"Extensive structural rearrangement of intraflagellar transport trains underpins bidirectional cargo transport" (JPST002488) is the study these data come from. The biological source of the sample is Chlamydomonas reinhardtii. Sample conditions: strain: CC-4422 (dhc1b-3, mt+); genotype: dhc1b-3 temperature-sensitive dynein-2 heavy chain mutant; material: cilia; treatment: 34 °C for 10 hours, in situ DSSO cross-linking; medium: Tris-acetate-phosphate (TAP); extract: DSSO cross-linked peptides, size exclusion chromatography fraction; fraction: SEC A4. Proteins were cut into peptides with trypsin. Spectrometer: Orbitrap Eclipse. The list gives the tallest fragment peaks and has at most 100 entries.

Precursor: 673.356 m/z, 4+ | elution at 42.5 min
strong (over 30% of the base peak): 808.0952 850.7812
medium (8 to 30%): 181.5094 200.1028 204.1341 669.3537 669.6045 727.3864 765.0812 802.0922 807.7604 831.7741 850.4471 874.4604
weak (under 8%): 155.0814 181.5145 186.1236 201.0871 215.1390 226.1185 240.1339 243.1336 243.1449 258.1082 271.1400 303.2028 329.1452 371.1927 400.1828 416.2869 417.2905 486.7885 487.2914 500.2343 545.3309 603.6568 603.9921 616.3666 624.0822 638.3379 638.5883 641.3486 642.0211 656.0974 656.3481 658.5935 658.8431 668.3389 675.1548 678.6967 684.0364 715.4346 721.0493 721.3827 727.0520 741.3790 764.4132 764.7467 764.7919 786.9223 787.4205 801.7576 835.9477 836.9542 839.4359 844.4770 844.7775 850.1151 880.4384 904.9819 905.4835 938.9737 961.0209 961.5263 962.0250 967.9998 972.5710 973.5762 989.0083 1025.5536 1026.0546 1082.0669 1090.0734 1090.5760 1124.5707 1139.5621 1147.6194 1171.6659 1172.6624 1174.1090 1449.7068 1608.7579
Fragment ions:
* 204.1341 = y2
* 303.2028 = y3
* 416.2869 = y4
* 545.3309 = y5
* 616.3666 = y6
* 715.4346 = y7
* 844.4770 = y8
* 972.5710 = y9
* 486.7885 = y9^2
* 1171.6659 = y11
* 835.9477 = y16^2
* 961.0209 = y18^2
* 764.4132 = y21^3
* 850.1151 = y24^3
* 200.1028 = b3
* 271.1400 = b4
* 400.1828 = b5
* 186.1236 = y2-H2O
* 243.1449 = a4
* 961.5263 = y18^2 isotope
* 973.5762 = y9 isotope
* 1172.6624 = y11 isotope
Call: AAGAELEQLHVEEAAAQKEVAELVGK (confidence 0.90)
Modified residues: none
Theoretical neutral mass: 2689.3923 Da
Matched intensity: 13%
Backbone bonds with an ion: 15 of 25
Order not shown by the fragments: L6-Q8, L9-H10, V11-A15, A16-Q17, G25-K26